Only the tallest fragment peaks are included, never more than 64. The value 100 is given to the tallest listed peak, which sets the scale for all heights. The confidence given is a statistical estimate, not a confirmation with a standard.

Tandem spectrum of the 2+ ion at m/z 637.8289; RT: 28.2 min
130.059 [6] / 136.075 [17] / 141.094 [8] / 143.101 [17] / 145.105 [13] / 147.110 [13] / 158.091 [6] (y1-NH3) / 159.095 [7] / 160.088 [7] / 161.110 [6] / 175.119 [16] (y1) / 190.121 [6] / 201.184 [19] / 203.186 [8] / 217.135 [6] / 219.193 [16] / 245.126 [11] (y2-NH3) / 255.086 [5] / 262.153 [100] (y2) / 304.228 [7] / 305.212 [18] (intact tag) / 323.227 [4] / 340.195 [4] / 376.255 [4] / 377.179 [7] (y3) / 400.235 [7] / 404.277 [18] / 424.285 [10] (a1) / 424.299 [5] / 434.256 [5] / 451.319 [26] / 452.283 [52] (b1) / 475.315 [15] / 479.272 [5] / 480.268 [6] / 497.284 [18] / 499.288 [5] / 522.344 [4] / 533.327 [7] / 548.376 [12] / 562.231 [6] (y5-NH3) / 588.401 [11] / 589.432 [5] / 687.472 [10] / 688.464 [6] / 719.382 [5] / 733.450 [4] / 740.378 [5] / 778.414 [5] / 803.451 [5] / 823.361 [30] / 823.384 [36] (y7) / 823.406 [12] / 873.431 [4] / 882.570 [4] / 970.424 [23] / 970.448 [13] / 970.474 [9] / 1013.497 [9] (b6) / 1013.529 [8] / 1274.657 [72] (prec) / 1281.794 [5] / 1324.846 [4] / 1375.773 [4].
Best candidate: [iTRAQ8plex]-FPFMAN[Deamidated]SR (confidence 0.98)
Mods: an iTRAQ 8-plex tag on the N-terminus and deamidation on N6 | Theoretical neutral mass: 1273.6432 Da | Mass error: +0.0 ppm | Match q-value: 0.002 | Precursor neutral mass: 1273.643 Da

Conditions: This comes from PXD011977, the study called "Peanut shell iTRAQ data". Taxon: Arachis hypogaea. Sample details: run type: fraction series; material: shell; extract: high-pH reversed-phase peptide fraction; itraq channels: mixed treatment conditions. The digest was prepared with trypsin. The mass spectrometer was TripleTOF 5600.